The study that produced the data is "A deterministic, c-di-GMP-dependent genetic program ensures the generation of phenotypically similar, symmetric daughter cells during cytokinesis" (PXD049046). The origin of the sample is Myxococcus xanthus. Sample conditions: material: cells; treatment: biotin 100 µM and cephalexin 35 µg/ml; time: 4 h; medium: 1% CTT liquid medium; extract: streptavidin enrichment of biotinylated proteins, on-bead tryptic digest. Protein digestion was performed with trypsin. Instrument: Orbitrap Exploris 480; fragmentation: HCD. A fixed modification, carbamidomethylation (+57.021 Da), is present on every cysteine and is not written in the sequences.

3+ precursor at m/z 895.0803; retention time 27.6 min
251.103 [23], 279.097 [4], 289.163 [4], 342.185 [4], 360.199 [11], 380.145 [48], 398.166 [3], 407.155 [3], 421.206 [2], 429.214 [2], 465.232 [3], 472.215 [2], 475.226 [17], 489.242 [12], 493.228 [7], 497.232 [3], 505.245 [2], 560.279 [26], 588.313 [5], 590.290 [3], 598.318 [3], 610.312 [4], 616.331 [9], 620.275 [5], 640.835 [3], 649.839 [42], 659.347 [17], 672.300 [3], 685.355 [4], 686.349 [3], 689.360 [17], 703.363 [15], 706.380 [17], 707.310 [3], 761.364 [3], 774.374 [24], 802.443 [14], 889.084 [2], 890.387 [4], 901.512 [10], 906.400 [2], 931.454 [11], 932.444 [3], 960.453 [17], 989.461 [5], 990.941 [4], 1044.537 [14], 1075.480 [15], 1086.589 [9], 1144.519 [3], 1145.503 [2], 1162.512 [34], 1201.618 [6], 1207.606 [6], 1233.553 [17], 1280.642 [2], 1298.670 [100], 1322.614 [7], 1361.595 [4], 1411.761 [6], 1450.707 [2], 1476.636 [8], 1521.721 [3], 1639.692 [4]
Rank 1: AKSDTLSPMLYDQASDWDVAEANR
Probability: 99%
Could also be: none in contention
Modifications: none
Molecular formula: C114H175N31O42S
Theoretical neutral mass: 2682.2232 Da
Mass error: -1.5 ppm
Share of listed intensity explained: 46%
Cleavages seen: 15 of 23
Stretches of unproven order: A1-L6, P8-M9, D12-Q13, N23-R24
Peak assignments: [(289.163, "y2"), (360.199, "y3"), (489.242, "y4"), (560.279, "y5"), (659.347, "y6"), (774.374, "y7"), (960.453, "y8"), (1075.480, "y9"), (1162.512, "y10"), (1233.553, "y11"), (1476.636, "y13"), (1639.692, "y14"), (990.941, "y17^2"), (616.331, "b6"), (703.363, "b7"), (931.454, "b9"), (1044.537, "b10"), (1207.606, "b11"), (1521.721, "b14"), (761.364, "b14^2"), (472.215, "y4-17"), (672.300, "y12-18^2"), (598.318, "b6-18"), (685.355, "b7-18"), (889.084, "precursor-18^3"), (251.103, "internal YD-28"), (279.097, "internal YD"), (342.185, "internal PML"), (407.155, "internal YDQ"), (429.214, "internal LSPM"), (505.245, "internal PMLY"), (620.275, "internal PMLYD")]